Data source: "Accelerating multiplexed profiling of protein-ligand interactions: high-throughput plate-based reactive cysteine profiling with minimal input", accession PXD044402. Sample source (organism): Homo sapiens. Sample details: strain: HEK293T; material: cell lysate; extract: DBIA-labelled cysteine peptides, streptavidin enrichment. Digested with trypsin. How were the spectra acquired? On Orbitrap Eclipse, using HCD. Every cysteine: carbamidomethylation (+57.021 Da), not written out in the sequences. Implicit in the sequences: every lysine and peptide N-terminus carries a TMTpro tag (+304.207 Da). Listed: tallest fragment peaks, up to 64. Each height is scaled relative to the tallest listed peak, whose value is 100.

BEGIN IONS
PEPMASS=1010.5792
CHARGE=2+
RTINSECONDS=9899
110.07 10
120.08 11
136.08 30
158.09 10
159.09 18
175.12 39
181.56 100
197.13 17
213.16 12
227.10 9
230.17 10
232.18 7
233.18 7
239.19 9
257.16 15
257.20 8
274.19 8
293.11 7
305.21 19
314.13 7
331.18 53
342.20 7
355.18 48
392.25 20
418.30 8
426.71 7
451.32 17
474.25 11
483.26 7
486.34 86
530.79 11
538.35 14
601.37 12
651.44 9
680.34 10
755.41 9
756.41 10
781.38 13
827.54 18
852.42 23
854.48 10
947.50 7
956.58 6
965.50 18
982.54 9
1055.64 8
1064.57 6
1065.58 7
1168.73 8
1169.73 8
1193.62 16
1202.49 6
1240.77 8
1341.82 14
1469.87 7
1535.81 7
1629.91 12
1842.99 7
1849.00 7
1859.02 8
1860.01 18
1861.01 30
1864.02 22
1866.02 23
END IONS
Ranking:
1. SCQTALVEILDVIVR, probability 99%
PTMs: only the fixed ones | Molecular formula: C82[13C]7H155N21[15N]2O27S | Error: +3.9 ppm | Share of listed intensity explained: 36% | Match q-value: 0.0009 | Source protein: Isoleucine--tRNA ligase, mitochondrial (IARS2, Q9NSE4) | Residues: 818-832 | Protein's organism: Homo sapiens | Precursor neutral mass: 2019.144 Da | Order not fixed by the main ion series: C2-Q3, V12-I13
Explained peaks: 486.34 (y4) | 175.12 (y1) | 852.42 (b5) | 392.25 (b1) | 305.21 (whole tag) | 827.54 (y7) | 965.50 (b6) | 1193.62 (b8) | 257.16 (y2-NH3) | 781.38 (b4) | 601.37 (y5) | 158.09 (y1-NH3) | 680.34 (b3) | 1169.73 (y10 M+1) | 1055.64 (y9) | 274.19 (y2) | 1168.73 (y10) | 342.20 (internal-LVE) | 1065.58 (b7 M+1) | 947.50 (b6-H2O) | 956.58 (y8) | 1064.57 (b7)